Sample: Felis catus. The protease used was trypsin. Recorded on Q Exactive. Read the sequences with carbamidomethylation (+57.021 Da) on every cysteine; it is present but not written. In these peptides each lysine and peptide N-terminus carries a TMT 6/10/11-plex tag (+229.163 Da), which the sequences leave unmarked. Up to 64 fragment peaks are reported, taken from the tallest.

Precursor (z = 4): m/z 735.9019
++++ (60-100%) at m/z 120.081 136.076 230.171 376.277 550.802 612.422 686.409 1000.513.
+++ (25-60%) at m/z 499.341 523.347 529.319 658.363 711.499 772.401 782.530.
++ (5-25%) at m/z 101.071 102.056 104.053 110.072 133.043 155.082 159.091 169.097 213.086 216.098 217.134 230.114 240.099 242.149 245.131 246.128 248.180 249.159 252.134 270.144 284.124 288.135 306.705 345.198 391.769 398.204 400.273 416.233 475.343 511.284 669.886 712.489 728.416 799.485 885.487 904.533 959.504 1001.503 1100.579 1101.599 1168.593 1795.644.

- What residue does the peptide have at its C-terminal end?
  Lysine [K].

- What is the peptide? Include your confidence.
  - DALENIDPATQIMILNCIYFK - 90%

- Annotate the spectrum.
  Q immonium 101.071
E immonium 102.056
M immonium 104.053
F immonium 120.081
C(cam) immonium 133.043
Y immonium 136.076
internal PA 169.097
internal DP 213.086
internal TQ 230.114
tag ion 230.171
internal QI 242.149
internal IM 245.131
internal PAT-H2O 252.134
internal PAT 270.144
internal DPA 284.124
b1 345.198
y1 376.277
internal PATQ 398.204
b2 416.233
internal PATQI 511.284
y2 523.347
b3 529.319
b4 658.363
y3 686.409
b5 772.401
y4 799.485
b6 885.487
y5 959.504
b7 1000.513
b9 1168.593

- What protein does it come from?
  Serpin domain-containing protein (SERPIND1, A0ABI8AET7), residues 273 to 293.

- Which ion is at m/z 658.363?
  The ion at m/z 658.363 is b4, corresponding to the first 4 residues (DALE), charge 1+.